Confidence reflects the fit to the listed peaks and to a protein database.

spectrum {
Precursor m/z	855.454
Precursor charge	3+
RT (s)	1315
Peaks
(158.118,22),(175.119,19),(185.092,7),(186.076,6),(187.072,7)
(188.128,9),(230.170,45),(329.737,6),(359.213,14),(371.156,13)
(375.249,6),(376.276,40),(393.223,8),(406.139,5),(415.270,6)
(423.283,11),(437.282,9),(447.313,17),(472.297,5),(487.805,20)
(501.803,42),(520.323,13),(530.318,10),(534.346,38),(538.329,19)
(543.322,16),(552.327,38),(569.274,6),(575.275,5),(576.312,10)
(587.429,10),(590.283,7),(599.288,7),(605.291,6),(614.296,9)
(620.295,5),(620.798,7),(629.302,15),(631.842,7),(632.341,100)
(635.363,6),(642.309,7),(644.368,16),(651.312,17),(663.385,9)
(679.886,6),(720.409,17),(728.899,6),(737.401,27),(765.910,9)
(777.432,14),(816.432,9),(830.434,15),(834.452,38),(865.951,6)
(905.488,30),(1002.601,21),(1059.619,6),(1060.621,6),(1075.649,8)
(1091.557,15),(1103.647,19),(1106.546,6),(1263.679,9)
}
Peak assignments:
m/z 376.276: y1 +K[TMT6plex]
m/z 447.313: y2 +A
m/z 534.346: y3 +S
m/z 663.385: y4 +E
m/z 720.409: y5 +G
m/z 777.432: y6 +G
m/z 834.452: y7 +G
m/z 905.488: y8 +A
m/z 1091.557: y10 +GE
m/z 587.429: b1 +[TMT6plex]-K[TMT6plex]
m/z 329.737: b2^2+ +A
m/z 437.282: b5^2+ +GGT
m/z 1002.601: b6 +E
m/z 501.803: b6^2+
m/z 1103.647: b7 +T
m/z 552.327: b7^2+
m/z 644.368: b9^2+ +PS
m/z 679.886: b10^2+ +A
m/z 737.401: b11^2+ +N[Deamidated]
m/z 765.910: b12^2+ +G
m/z 830.434: b13^2+ +E
m/z 865.951: b14^2+ +A
m/z 543.322: b7-H2O^2+
m/z 635.363: b9-H2O^2+
m/z 1075.649: a7
m/z 185.092: internal PS
m/z 187.072: internal AN[Deamidated]
m/z 371.156: internal PSAN[Deamidated]
m/z 230.170: intact tag
Suggested sequence: [TMT6plex]-K[TMT6plex]AGGTETPSAN[Deamidated]GEAGGGESAK[TMT6plex] (0.99)
Matched intensity: 56%
Bond coverage: 17 of 20
Observed mass: 2563.340 Da
Residues the ladder does not order: G3-T5, P8-S9

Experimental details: The sample was obtained from Mus musculus. The sample: strain: C57BL/6 background; material: tibialis anterior muscle; health: mixed: healthy and Duchenne muscular dystrophy models; multiplexed genotypes: wild type, mdx, mdx52 (3 mice each); fraction: IEF fraction 45. enzyme=trypsin. Instrument: Q Exactive; fragmentation: HCD.